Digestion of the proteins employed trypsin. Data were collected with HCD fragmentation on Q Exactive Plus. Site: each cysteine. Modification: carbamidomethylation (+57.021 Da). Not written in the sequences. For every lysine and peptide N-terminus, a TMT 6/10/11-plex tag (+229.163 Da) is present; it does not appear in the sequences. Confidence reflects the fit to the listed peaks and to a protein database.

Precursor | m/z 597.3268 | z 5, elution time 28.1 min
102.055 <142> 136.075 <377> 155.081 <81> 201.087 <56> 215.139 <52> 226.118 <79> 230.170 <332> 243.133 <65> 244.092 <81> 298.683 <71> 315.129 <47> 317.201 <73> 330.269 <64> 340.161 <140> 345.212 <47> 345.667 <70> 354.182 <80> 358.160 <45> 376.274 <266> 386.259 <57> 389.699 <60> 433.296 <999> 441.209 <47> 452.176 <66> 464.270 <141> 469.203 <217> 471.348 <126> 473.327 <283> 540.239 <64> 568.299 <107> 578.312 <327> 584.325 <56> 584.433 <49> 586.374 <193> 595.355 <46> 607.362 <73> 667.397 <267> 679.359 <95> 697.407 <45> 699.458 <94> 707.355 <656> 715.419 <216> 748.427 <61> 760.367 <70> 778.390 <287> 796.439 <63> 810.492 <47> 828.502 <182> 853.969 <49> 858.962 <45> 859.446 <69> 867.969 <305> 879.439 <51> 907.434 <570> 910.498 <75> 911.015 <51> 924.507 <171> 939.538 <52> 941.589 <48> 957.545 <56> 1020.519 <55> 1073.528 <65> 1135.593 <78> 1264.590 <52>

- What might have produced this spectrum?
  SFNEAELEDLKLPGANEAYGK
Confidence: 99%

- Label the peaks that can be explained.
  102.055 -> Imm-E | 136.075 -> Imm-Y | 155.081 -> internal-PG | 201.087 -> internal-EA | 215.139 -> internal-EL-CO | 226.118 -> internal-PGA | 230.170 -> tag ion | 243.133 -> internal-EL | 244.092 -> internal-NE | 298.683 -> y3++ | 315.129 -> internal-NEA | 317.201 -> b1 | 340.161 -> internal-PGAN | 358.160 -> internal-LED | 376.274 -> y1 | 433.296 -> y2 | 464.270 -> b2 | 469.203 -> internal-PGANE | 471.348 -> internal-LK | 540.239 -> internal-PGANEA | 568.299 -> y9++ | 578.312 -> b3 | 584.433 -> internal-LKL | 586.374 -> internal-DLK | 667.397 -> y4 | 679.359 -> a4 | 699.458 -> internal-DLKL | 707.355 -> b4 | 715.419 -> internal-EDLK | 778.390 -> b5 | 796.439 -> y5 | 858.962 -> b11-H2O++ | 859.446 -> b11-NH3++ | 867.969 -> b11++ | 879.439 -> a6 | 907.434 -> b6 | 924.507 -> b12++ | 1020.519 -> b7 | 1135.593 -> y9 | 1264.590 -> b9

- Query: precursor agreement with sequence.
  The m/z should be 597.3264 in theory, so the error is +0.7 ppm.

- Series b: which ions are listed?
  b1, b2, b3, b4, b5, b6, b7, b9, b11 and b12.

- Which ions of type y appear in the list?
  y1, y2, y3, y4, y5 and y9.